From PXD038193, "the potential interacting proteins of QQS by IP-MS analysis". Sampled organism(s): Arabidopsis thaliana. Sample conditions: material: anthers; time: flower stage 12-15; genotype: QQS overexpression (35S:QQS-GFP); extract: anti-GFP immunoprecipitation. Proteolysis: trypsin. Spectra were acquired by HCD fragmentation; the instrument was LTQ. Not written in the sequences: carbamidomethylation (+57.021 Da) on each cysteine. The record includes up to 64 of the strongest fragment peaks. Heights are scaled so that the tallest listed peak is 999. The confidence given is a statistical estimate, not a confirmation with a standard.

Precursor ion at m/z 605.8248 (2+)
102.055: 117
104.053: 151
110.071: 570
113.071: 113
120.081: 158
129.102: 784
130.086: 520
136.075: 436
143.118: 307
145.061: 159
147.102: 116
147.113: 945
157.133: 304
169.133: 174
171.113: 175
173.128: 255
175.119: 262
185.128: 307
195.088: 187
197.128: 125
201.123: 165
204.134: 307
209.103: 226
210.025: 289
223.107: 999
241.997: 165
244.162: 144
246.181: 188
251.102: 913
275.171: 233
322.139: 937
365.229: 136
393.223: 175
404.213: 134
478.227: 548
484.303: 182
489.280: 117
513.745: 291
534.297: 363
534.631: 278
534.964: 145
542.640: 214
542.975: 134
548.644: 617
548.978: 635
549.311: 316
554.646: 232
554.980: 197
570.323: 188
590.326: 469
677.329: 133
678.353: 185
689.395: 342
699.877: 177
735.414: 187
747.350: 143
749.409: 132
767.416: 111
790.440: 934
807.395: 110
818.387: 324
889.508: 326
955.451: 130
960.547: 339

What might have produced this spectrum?
SYAVTVTVNTR [high, 99%]

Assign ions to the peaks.
136.08 (Imm-Y) | 175.12 (y1) | 223.11 (a2) | 251.10 (b2) | 322.14 (b3) | 489.28 (y4) | 590.33 (y5) | 689.40 (y6) | 790.44 (y7) | 889.51 (y8) | 960.55 (y9)

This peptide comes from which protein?
Subtilisin-like protease SBT1.6 (SBT1.6, O49607), residues 718 to 728.

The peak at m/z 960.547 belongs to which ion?
The ion observed at m/z 960.547 is y9. It represents the last 9 residues (AVTVTVNTR), charge 1+.

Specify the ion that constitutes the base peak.
That peak, m/z 223.107, is a2: the first 2 residues (SY), charge 1+, minus CO.

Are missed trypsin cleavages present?
None present.